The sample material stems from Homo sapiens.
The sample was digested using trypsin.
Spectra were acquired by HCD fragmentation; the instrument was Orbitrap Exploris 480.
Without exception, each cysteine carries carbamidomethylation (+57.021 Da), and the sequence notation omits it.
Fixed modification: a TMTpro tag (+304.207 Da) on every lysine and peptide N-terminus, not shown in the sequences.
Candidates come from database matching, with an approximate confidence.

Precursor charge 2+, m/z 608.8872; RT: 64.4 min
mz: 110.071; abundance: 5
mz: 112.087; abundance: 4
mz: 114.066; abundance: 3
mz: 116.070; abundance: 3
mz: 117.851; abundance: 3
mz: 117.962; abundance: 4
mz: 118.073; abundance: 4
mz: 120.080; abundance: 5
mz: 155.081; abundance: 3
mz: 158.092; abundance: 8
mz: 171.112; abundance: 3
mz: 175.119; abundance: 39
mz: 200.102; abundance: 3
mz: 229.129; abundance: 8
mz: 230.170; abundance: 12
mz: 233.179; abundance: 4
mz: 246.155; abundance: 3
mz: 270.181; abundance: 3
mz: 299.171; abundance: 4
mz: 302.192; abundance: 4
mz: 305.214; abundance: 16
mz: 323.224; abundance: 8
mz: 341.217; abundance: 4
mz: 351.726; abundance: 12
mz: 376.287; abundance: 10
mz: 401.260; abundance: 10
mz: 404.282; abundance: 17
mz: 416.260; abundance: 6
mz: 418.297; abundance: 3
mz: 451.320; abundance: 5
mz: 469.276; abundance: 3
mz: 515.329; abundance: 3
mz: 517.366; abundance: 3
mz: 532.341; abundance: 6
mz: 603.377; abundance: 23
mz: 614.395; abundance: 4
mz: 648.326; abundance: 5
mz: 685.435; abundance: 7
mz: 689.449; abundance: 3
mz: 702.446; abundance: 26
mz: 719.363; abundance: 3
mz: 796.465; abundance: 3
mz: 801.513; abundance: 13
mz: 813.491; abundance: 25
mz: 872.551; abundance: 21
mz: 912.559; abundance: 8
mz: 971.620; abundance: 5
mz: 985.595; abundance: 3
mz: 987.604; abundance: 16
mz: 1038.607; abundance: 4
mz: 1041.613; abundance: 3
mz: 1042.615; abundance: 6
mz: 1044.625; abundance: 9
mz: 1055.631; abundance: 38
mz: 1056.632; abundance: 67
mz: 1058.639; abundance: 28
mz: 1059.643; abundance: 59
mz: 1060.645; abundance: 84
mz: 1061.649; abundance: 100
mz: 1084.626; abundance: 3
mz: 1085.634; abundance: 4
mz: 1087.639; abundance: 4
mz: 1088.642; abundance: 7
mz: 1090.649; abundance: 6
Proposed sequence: VQAVVAVAR
Match confidence: 99%
Modified residues: only the fixed ones | Theoretical neutral mass: 1215.7624 Da | Error: -2.1 ppm | Backbone bonds with an ion: 8 of 8 | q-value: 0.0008 | From protein: Spectrin beta chain, non-erythrocytic 1 (SPTBN1, Q01082) | Precursor neutral mass: 1215.760 Da | Stretches of unproven order: none
Ions assigned: y1 = 175.119 | b4 = 702.446 | y8 = 813.491 | b3 = 603.377 | b6 = 872.551 | b1 = 404.282 | whole tag = 305.214 | b5 = 801.513 | a1 = 376.287 | y1-17 = 158.092 | y2-17 = 229.129 | y7 = 685.435 | b2 = 532.341 | y4 = 416.260 | b7 = 971.620 | internal-QAV = 299.171 | y6 = 614.395 | internal-AVVA = 341.217 | immonium R-17 = 112.087 | y8-17 = 796.465 | y2 = 246.155 | internal-AVV = 270.181 | y5 = 515.329